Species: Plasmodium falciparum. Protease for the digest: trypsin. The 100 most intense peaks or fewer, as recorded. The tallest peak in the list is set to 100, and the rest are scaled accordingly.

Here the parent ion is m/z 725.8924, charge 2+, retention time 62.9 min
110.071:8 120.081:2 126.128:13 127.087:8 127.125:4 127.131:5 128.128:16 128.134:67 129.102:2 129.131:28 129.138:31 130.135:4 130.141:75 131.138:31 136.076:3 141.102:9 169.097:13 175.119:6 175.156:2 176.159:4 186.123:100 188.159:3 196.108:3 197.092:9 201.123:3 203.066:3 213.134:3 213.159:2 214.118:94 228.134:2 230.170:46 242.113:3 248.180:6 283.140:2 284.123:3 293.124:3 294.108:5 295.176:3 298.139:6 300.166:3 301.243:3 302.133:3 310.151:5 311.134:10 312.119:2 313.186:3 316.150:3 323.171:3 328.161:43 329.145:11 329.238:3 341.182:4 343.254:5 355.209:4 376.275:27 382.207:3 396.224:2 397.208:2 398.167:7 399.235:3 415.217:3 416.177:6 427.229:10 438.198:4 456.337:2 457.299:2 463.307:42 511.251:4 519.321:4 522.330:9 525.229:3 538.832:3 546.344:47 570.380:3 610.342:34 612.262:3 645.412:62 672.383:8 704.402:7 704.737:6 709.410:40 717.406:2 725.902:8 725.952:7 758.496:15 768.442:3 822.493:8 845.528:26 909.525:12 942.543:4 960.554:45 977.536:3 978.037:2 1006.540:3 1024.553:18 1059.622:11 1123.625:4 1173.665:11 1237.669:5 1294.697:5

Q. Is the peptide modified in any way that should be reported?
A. Yes. Modification list: oxidation on M9 and a TMT 6/10/11-plex tag on K11.

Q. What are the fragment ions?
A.
376.275 y1
463.307 y2
610.342 y3
709.410 y4
822.493 y5
909.525 y6
1024.553 y7
1123.625 y8
1237.669 y9
214.118 b2
328.161 b3
427.229 b4
546.344 y3-CH4SO
645.412 y4-CH4SO
758.496 y5-CH4SO
845.528 y6-CH4SO
960.554 y7-CH4SO
1006.540 y7-H2O
1059.622 y8-CH4SO
1173.665 y9-CH4SO
196.108 b2-H2O
197.092 b2-NH3
310.151 b3-H2O
311.134 b3-NH3
525.229 b5-NH3
612.262 b6-NH3
186.123 a2
300.166 a3
399.235 a4
201.123 int(SI)
203.066 int(DS)
213.159 int(IV)
284.123 int(VDS-H2O)
298.139 int(DSI-H2O)
302.133 int(VDS)
313.186 int(VNV)
316.150 int(DSI)
329.145 int(NVD)
415.217 int(VDSI)
416.177 int(NVDS)
230.170 whole tag
126.128 reporter ion
127.125 reporter ion
127.131 reporter ion
128.128 reporter ion
128.134 reporter ion
129.131 reporter ion
129.138 reporter ion
130.135 reporter ion
130.141 reporter ion
131.138 reporter ion

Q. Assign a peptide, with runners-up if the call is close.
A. NVNVDSIVM(+15.99)SK(+229.16) (firm, 99%)